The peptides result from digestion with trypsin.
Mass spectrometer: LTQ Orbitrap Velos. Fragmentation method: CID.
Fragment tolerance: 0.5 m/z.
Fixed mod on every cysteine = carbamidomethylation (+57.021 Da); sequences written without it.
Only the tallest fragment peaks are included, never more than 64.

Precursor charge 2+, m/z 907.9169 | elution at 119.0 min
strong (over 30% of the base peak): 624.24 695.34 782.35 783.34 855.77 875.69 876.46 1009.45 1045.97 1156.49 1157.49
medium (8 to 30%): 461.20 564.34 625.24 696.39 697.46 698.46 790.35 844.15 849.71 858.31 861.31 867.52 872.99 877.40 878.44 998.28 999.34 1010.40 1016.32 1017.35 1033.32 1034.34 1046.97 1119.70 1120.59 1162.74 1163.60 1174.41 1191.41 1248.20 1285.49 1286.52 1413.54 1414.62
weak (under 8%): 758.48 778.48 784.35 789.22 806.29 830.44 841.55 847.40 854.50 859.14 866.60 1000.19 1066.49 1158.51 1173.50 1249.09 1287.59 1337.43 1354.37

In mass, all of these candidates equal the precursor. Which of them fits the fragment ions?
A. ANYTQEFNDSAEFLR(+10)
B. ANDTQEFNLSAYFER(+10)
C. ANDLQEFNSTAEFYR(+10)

The answer is B. Ion matches (b and y): 2 for A, 13 for B and 4 for C.

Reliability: very high, 99%
Peak assignments:
y3 461.20
y4 624.24
y4 13C 625.24
y5 695.34
y5 13C 696.39
y6 782.35
y6 13C 783.34
b7-NH3 789.22
b7 806.29
y8 1009.45
y8 13C 1010.40
b9-NH3 1016.32
b9 1033.32
b9 13C 1034.34
y9 1156.49
y9 13C 1157.49
b11-H2O 1173.50
b11-NH3 1174.41
b11 1191.41
y10 1285.49
y10 13C 1286.52
b12-NH3 1337.43
y11 1413.54
y11 13C 1414.62